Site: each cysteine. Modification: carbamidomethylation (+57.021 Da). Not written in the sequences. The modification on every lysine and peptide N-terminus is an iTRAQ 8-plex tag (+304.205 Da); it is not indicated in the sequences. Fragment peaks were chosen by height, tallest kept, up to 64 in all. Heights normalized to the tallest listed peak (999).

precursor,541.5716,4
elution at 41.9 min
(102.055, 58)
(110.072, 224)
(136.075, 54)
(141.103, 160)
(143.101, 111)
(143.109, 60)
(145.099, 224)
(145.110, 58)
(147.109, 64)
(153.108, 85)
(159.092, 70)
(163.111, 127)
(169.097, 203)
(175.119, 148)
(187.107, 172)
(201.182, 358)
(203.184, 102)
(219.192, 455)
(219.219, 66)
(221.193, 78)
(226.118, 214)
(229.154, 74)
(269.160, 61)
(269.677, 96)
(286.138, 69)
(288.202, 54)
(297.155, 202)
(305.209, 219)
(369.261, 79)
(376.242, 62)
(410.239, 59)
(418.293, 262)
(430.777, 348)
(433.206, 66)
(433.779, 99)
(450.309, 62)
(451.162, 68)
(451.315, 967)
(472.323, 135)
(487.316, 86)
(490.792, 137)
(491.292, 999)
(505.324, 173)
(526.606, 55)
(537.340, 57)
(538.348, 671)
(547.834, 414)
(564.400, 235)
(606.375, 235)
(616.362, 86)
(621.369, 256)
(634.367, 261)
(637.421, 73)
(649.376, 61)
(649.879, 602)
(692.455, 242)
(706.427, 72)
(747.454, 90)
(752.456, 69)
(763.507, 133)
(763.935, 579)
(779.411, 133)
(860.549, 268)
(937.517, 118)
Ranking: {"KEDIFGIDVSK": "99%"}
PTMs: only the fixed ones; Precursor mass error: -6.6 ppm; Share of listed intensity explained: 48%; Backbone bonds with an ion: 10 of 10; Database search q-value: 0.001; From protein: Uncharacterized protein (C7M84_015402, A0A3R7MP64); Position in protein: 962-972; Precursor neutral mass: 2162.257 Da; Order not shown by the fragments: none
Ions assigned: 451.315 (y1) | 538.348 (y2) | 269.677 (y2++) | 637.421 (y3) | 752.456 (y4) | 649.376 (y9++) | 369.261 (b1++) | 433.779 (b2++) | 491.292 (b3++) | 547.834 (b4++) | 621.369 (b5++) | 649.879 (b6++) | 706.427 (b7++) | 763.935 (b8++) | 169.097 (internal VS-H2O) | 187.107 (internal VS) | 286.138 (internal GID) | 433.206 (internal DIFG) | 102.055 (imm E) | 305.209 (intact tag)

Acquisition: Biological source: Penaeus vannamei. Hepatopancreas protein extraction, iTRAQ labelling of pooled subgroups (3 per group), LC-MS/MS on a Q Exactive HF. Sample conditions: material: hepatopancreas; treatment: white spot syndrome virus infection; time: 12 h post infection. Digestion was done with trypsin. Acquisition instrument: Q Exactive HF.